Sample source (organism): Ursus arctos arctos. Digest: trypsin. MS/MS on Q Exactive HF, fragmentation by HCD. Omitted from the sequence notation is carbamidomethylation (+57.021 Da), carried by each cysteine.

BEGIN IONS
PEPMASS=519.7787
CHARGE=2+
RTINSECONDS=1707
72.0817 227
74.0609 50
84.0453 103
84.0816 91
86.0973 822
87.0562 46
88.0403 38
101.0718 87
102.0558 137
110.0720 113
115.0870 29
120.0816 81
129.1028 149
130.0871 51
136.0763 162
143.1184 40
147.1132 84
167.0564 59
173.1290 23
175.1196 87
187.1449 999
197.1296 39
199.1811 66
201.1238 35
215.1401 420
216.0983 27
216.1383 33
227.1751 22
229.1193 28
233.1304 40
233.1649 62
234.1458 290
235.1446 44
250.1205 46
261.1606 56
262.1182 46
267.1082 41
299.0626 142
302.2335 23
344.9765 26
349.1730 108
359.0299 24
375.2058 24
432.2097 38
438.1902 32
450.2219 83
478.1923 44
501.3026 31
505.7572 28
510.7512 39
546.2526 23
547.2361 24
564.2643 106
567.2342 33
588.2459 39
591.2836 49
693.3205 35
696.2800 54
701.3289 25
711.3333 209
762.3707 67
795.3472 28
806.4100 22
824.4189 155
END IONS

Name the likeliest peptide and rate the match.
TLIFNTN[+0.9840]SK (99%)

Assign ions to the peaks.
y1 147.1132, y2 234.1458, y3 349.1730, y4 450.2219, y5 564.2643, y6 711.3333, y7 824.4189, b2 215.1401, y1-18 129.1028, y1-17 130.0871, y4-18 432.2097, y5-18 546.2526, y5-17 547.2361, y6-18 693.3205, y7-18 806.4100, b2-18 197.1296, a1 74.0609, a2 187.1449, internal LI-28 199.1811, internal NT 216.0983, internal LI 227.1751, internal IF-28 233.1649, internal IF 261.1606, internal FN 262.1182, internal IFN 375.2058, internal FNTN[+0.9840] 478.1923, K-17 immonium 84.0816, L/I immonium 86.0973, N immonium 87.0562, F immonium 120.0816

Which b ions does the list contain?
b2.

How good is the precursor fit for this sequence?
We calculate m/z 519.7769, so the error is +3.4 ppm.

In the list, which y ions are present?
y1, y2, y3, y4, y5, y6 and y7.

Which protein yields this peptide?
Immunoglobulin V-set domain-containing protein (A0A452QAD2, Ursus americanus), residues 67 to 75; number of other genes with the same peptide: 2.